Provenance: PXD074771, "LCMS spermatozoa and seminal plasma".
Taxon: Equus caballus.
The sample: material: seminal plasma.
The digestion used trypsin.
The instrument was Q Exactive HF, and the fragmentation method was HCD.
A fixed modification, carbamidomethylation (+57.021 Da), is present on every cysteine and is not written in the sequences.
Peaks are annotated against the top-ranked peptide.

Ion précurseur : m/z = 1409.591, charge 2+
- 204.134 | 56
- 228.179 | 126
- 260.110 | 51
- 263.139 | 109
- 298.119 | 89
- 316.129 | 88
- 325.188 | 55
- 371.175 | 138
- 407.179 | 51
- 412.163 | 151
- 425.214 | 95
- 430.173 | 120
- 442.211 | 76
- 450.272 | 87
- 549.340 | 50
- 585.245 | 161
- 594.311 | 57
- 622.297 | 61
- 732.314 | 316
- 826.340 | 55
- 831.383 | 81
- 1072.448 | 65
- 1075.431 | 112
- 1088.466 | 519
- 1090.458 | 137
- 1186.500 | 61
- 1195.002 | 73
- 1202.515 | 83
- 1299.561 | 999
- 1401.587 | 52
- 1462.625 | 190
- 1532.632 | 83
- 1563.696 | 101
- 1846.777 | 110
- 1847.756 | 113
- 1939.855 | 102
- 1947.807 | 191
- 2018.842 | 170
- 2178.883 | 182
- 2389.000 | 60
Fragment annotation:
425.214  y(3)
585.245  y(4)
732.314  y(5)
831.383  y(6)
1088.466  y(8)
1202.515  y(9)
1299.561  y(10)
1462.625  y(11)
1947.807  y(16)
2018.842  y(17)
2178.883  y(18)
2389.000  y(20)
1195.002  y(20)++
316.129  b(2)
430.173  b(3)
1186.500  y(20)-NH3++
298.119  b(2)-H2O
412.163  b(3)-H2O
622.297  b(5)-H2O
325.188  internal NPI
371.175  internal PIC
442.211  internal PICA
Likeliest peptide: EWNPICATN(-nh3)GETYPNPCVFCSYR (favoured)
Neutral mass: 2817.167 Da